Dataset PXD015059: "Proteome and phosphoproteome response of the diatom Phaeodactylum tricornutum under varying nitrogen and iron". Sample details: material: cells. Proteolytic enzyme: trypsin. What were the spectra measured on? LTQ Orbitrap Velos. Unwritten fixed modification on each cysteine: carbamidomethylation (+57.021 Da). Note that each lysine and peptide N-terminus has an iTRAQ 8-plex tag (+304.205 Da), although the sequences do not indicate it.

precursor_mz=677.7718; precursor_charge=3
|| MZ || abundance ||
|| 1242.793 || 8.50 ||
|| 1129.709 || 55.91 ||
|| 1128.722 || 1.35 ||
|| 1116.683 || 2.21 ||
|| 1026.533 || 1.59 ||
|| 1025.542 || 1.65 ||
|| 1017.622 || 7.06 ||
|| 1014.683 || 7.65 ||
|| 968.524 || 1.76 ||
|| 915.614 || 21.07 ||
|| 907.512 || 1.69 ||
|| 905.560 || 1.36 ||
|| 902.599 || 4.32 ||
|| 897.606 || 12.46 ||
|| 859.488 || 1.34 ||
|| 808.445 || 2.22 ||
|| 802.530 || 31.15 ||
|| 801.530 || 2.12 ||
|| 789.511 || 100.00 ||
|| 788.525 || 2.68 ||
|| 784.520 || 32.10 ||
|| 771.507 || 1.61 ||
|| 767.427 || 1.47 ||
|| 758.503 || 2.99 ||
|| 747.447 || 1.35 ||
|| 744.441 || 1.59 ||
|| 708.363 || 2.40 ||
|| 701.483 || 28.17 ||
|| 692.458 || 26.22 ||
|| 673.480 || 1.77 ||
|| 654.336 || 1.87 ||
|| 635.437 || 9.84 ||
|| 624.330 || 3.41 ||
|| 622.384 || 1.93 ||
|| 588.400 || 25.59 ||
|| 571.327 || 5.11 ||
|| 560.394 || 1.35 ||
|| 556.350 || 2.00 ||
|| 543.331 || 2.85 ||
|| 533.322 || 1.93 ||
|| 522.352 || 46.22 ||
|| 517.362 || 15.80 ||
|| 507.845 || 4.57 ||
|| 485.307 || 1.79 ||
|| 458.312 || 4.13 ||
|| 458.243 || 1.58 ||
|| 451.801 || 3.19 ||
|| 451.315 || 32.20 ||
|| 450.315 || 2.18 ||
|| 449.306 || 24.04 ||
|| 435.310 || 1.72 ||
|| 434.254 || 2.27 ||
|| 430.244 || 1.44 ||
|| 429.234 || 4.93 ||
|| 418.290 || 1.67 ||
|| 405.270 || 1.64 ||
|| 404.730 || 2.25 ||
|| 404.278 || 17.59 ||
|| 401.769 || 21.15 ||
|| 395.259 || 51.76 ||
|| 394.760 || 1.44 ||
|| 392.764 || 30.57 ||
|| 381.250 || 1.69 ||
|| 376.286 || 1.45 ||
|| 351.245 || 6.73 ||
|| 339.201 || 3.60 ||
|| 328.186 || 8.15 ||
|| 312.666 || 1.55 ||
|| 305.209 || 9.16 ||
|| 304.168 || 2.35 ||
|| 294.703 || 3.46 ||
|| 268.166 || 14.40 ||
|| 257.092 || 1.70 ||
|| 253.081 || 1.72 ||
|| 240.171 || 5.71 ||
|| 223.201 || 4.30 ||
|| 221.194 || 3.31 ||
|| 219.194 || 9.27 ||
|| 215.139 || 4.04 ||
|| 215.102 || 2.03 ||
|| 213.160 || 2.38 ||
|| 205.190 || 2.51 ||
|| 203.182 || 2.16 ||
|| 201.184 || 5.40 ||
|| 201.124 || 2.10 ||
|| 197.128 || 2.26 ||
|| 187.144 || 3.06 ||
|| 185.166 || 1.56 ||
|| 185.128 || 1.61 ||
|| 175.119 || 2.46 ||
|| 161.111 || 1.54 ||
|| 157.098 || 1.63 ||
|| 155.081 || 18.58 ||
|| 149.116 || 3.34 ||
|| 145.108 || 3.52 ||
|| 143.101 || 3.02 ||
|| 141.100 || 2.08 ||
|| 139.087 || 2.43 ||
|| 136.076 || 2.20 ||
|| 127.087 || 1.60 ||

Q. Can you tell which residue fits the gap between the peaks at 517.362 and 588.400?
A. A difference of 71.038 is observed; it matches alanine (A), residue mass 71.037.

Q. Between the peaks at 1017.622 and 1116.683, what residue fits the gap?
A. A residue mass of 99.068, that of valine (V), matches the observed gap of 99.061.

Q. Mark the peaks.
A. int(PG-CO) at 127.087; int(PG) at 155.081; int(LA) at 185.128; int(LV-CO) at 185.166; int(LT-CO) at 187.144; int(LT-H2O) at 197.128; int(LV) at 213.160; int(VD) at 215.102; int(LT) at 215.139; int(LPG) at 268.166; cleaved tag at 305.209; int(LVD) at 328.186; int(PGIA) at 339.201; a1 at 376.286; int(LPGI) at 381.250; y5^2 at 395.259; b1 at 404.278; int(TLVD) at 429.234; y1 at 451.315; y6^2 at 451.801; b2 at 517.362; y2 at 522.352; b3 at 588.400; y3 at 635.437; y4 at 692.458; b4 at 701.483; b5-H2O at 784.520; y5 at 789.511; b5 at 802.530; b6-H2O at 897.606; y6 at 902.599; b6 at 915.614; b7 at 1014.683; y7 at 1017.622; y8 at 1116.683; b8 at 1129.709; b9 at 1242.793

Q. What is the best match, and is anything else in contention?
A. VLALTLVDLPGIAK, probability 0.99

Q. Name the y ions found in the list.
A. y1, y2, y3, y4, y5, y6, y7 and y8.

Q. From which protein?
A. Dynamin GTPase (DYN1, B7G3L7), residues 145 to 158.